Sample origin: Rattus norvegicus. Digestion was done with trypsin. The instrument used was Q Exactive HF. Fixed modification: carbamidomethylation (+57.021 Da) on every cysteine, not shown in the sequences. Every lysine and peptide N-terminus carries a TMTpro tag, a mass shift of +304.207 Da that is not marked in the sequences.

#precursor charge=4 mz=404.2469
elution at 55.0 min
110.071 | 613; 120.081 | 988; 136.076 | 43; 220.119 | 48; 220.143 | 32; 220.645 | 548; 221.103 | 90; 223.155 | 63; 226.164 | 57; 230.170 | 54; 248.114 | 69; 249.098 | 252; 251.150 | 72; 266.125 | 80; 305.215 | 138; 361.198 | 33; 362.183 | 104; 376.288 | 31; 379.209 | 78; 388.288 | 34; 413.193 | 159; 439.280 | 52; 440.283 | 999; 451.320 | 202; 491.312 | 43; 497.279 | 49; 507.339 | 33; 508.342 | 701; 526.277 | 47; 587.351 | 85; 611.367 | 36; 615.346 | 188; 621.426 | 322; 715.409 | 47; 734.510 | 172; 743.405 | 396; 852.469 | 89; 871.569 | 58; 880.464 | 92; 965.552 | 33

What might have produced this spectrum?
YFQHLLGK
Probability: 99%

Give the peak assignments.
y1 at 451.320; y1^2 at 226.164; y2 at 508.342; y3 at 621.426; y4 at 734.510; y5 at 871.569; b2 at 615.346; b3 at 743.405; b4 at 880.464; b5^2 at 497.279; y2-17 at 491.312; a1 at 440.283; a2 at 587.351; a3 at 715.409; a4 at 852.469; int. HL-28 at 223.155; int. HL at 251.150; int. QH at 266.125; int. QHL at 379.209; int. FQH at 413.193; int. FQHL at 526.277; imm. H at 110.071; imm. F at 120.081; imm. Y at 136.076; whole tag at 305.215